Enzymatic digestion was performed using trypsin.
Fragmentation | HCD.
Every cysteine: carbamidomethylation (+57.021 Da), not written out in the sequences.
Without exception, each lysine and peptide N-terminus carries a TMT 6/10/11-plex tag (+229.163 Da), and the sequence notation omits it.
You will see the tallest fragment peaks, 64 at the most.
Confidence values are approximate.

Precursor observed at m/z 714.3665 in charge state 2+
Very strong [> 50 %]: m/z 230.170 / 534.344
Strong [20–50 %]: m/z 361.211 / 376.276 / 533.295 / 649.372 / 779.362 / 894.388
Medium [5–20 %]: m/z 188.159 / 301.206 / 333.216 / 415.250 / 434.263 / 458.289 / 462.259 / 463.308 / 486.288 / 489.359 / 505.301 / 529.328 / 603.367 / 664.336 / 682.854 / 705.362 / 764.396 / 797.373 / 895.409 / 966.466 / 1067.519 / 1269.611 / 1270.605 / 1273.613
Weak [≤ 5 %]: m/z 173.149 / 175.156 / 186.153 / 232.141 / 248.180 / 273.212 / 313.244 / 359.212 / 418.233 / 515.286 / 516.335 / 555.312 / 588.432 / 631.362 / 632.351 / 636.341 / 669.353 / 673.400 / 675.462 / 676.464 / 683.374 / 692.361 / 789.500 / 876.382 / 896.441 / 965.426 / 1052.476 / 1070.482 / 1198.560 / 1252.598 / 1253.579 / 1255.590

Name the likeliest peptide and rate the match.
{"MTAMDN[Deamidated]ASK": "99%"}

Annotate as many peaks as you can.
m/z 230.170: intact tag
m/z 534.344: y3
m/z 894.388: b6
m/z 779.362: b5
m/z 649.372: y4
m/z 376.276: y1
m/z 361.211: b1
m/z 533.295: b3
m/z 462.259: b2
m/z 463.308: y2
m/z 333.216: a1
m/z 664.336: b4
m/z 764.396: y5
m/z 1067.519: y8
m/z 705.362: p-H2O²⁺
m/z 505.301: a3
m/z 434.263: a2
m/z 965.426: b7
m/z 632.351: y4-NH3
m/z 516.335: y3-H2O
m/z 631.362: y4-H2O
m/z 636.341: a4
m/z 515.286: b3-H2O
m/z 876.382: b6-H2O

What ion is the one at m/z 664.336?
The peak at m/z 664.336 is the ion b4, which here means the first 4 residues (MTAM), charge 1+.

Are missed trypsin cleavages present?
There are none.

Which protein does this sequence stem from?
ATP synthase F(1) complex subunit gamma, mitochondrial (ATP5F1C, P36542, Homo sapiens), residues 254 to 262; the same sequence is also encoded elsewhere (other genes: 1).